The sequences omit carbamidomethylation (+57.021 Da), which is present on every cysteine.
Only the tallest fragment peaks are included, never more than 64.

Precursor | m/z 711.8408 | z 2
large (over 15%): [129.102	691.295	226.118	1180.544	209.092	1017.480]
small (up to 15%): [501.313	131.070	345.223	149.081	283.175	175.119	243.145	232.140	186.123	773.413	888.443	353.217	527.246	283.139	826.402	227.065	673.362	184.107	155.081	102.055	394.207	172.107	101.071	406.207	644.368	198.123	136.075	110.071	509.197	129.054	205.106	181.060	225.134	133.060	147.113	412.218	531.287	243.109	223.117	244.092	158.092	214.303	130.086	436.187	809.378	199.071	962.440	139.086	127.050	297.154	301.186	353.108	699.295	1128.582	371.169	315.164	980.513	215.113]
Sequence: NKYEDEINK[Glutaryl]R
Assignment confidence: strong
Other candidates: none found
Mods: glutarylation on K9; Formula: C60H95N17O23; Calculated mass: 1421.6787 Da; Precursor error: -8.2 ppm; Backbone bonds with an ion: 7 of 9; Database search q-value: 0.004
Interpreted peaks: y_1 175.119, y_3 531.287, y_4 644.368, y_5 773.413, y_6 888.443, y_7 1017.480, y_8 1180.544, b_2 243.145, b_3 406.207, y_1-NH3 158.092, b_2-H2O 225.134, b_2-NH3 226.118, immonium E 102.055, immonium Y 136.075

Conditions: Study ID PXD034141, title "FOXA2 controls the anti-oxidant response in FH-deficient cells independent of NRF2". Species: Mus musculus. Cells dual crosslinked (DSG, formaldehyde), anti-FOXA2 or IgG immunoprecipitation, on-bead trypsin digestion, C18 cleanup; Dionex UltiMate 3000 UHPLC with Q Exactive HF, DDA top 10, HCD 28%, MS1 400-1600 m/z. Conditions of this sample: strain: Fh1-/- clone 1 cell line; material: cells; genotype: Fh1 knockout; time: 48 hours culture; extract: RIME immunoprecipitation, on-bead tryptic digest. Proteins were digested with trypsin. Mass spectrometer Q Exactive HF, fragmentation HCD.